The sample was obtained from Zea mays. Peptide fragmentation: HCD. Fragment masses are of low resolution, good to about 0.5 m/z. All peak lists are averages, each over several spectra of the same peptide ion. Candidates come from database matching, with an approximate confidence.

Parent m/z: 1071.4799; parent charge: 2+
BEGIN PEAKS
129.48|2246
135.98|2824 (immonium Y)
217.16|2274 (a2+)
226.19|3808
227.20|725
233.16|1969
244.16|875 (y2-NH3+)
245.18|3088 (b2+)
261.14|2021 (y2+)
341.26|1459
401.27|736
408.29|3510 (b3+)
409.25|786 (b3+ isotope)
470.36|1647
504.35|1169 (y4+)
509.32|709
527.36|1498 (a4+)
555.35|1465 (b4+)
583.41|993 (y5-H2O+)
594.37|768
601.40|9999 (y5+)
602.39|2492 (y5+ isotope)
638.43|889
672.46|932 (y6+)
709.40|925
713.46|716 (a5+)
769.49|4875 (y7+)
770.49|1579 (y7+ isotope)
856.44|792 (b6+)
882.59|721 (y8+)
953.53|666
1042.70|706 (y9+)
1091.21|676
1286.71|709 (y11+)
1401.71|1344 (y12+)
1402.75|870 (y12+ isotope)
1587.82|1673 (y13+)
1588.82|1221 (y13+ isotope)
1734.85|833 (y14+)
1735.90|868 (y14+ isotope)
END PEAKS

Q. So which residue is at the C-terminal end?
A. Leucine or isoleucine (L/I)

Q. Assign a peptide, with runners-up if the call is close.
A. FPYFWDEDC[+57.0215]LPAPKDEL (prob. 99%)

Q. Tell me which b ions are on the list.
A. b2, b3, b4 and b6.

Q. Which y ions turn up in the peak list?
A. y2, y4, y5, y6, y7, y8, y9, y11, y12, y13 and y14.

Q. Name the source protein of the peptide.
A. Auxin-binding protein 4 (ABP4, P33488), residues 188 to 204.